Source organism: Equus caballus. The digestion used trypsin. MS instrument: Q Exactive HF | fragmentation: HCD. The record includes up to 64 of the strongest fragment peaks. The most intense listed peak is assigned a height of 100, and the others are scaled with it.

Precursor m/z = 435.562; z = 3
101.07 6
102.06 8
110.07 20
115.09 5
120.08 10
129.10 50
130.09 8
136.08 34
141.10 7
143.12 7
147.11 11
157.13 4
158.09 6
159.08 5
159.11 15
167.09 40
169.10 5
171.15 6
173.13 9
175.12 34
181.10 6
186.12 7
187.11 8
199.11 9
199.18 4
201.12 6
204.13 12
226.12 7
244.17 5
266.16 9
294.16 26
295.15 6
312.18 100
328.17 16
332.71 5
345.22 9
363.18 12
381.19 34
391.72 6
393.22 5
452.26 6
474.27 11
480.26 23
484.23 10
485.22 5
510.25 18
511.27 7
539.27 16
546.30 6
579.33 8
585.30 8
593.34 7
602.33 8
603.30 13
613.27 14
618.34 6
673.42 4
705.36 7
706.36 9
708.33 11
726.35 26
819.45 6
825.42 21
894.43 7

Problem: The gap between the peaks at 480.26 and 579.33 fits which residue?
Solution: The gap comes to 99.07. The residue that fits is valine (V), residue mass 99.07.

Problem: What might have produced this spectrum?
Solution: VSVH[+57.0215]VIEGDHR
Conf.: 0.90

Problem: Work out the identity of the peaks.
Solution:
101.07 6 ?
102.06 8 immonium E
110.07 20 immonium H
115.09 5 ?
120.08 10 ?
129.10 50 ?
130.09 8 ?
136.08 34 ?
141.10 7 ?
143.12 7 ?
147.11 11 ?
157.13 4 ?
158.09 6 y1-NH3
159.08 5 ?
159.11 15 a2
167.09 40 ?
169.10 5 b2-H2O
171.15 6 ?
173.13 9 ?
175.12 34 y1
181.10 6 ?
186.12 7 ?
187.11 8 b2
199.11 9 ?
199.18 4 ?
201.12 6 ?
204.13 12 ?
226.12 7 ?
244.17 5 ?
266.16 9 internal VH[+57.0215]-CO
294.16 26 internal VH[+57.0215]
295.15 6 y2-NH3
312.18 100 y2
328.17 16 ?
332.71 5 ?
345.22 9 ?
363.18 12 internal SVH[+57.0215]-H2O
381.19 34 internal SVH[+57.0215]
391.72 6 ?
393.22 5 internal VH[+57.0215]V
452.26 6 a4
474.27 11 ?
480.26 23 b4
484.23 10 y4
485.22 5 ?
510.25 18 y8++
511.27 7 ?
539.27 16 ?
546.30 6 ?
579.33 8 b5
585.30 8 ?
593.34 7 ?
602.33 8 ?
603.30 13 y10++
613.27 14 y5
618.34 6 ?
673.42 4 ?
705.36 7 ?
706.36 9 ?
708.33 11 ?
726.35 26 y6
819.45 6 ?
825.42 21 y7
894.43 7 ?

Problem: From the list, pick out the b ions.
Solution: b2, b4 and b5.

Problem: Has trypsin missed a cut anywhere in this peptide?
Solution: None.